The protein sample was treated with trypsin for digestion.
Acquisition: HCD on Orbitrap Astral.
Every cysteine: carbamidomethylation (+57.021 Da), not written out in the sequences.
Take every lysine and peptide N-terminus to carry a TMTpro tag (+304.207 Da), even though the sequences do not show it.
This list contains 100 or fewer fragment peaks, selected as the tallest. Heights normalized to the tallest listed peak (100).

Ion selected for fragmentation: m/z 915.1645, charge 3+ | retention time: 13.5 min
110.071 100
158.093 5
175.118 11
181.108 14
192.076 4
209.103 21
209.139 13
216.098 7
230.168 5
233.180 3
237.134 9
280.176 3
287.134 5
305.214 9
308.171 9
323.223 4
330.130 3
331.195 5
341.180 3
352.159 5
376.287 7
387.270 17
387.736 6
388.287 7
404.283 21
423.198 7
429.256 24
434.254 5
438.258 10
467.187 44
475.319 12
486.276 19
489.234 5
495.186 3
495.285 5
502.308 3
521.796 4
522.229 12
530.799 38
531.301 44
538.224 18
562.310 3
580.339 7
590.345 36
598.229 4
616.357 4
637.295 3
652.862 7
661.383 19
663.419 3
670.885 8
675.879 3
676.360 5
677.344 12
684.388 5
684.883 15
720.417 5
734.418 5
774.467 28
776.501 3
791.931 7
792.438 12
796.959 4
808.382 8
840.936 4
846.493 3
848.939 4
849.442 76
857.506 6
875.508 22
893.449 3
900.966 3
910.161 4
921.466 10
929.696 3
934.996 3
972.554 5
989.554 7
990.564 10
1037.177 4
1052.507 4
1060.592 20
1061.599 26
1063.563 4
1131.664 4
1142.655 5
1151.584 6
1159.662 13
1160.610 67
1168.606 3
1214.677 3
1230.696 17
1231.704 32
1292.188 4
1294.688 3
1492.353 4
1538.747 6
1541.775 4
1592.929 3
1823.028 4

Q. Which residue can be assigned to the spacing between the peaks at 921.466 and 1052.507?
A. The spacing of 131.041 matches methionine (M), whose residue mass is 131.040.

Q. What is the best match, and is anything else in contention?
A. EGADMLMVKPGMPYLDIVR 99%

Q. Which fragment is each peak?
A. 158.093 [y_1-NH3] | 175.118 [y_1] | 305.214 [tag ion] | 387.270 [y_3] | 434.254 [b_1] | 438.258 [y_7²⁺] | 502.308 [y_4] | 562.310 [b_3] | 677.344 [b_4] | 792.438 [b_9²⁺] | 796.959 [y_11²⁺] | 808.382 [b_5] | 846.493 [y_12²⁺] | 875.508 [y_7] | 921.466 [b_6] | 934.996 [b_12²⁺] | 1052.507 [b_7] | 1063.563 [y_9] | 1151.584 [b_8] | 1160.610 [y_10] | 1592.929 [y_11] | 1823.028 [y_13]